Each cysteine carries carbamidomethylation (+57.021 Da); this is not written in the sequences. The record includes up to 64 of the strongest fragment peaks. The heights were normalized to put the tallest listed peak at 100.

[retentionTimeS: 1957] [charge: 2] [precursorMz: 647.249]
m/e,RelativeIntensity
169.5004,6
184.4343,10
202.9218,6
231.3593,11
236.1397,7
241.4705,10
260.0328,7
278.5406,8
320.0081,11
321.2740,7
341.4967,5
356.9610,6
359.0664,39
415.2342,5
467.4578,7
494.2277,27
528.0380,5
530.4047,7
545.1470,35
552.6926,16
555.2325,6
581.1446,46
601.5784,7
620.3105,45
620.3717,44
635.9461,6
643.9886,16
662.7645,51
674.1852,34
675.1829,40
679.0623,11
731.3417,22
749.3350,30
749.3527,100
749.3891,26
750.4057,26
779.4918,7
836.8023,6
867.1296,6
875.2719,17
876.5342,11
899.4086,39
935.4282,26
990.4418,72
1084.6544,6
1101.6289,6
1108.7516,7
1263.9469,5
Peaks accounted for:
m/z 359.07: b2
m/z 545.15: b3
m/z 620.31: y5
m/z 674.19: b4
m/z 731.34: y6-H2O
m/z 749.35: y6
m/z 935.43: y7
What it could be:
1) DY(+79.97)WEAELCK - 90%
Elemental formula: C54H77N12O21PS
Calculated monoisotopic mass: 1292.4785 Da
Backbone bonds with an ion: 3 of 8
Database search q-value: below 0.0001
Taxon: Homo sapiens
Order not fixed by the main ion series: D1-Y2, A5-K9

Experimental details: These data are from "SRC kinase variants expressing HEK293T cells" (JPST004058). The material is from Homo sapiens. Experimental condition: strain: HEK293T; material: cell lysate; extract: TiO2 phosphopeptide enrichment. The proteins had been digested by trypsin.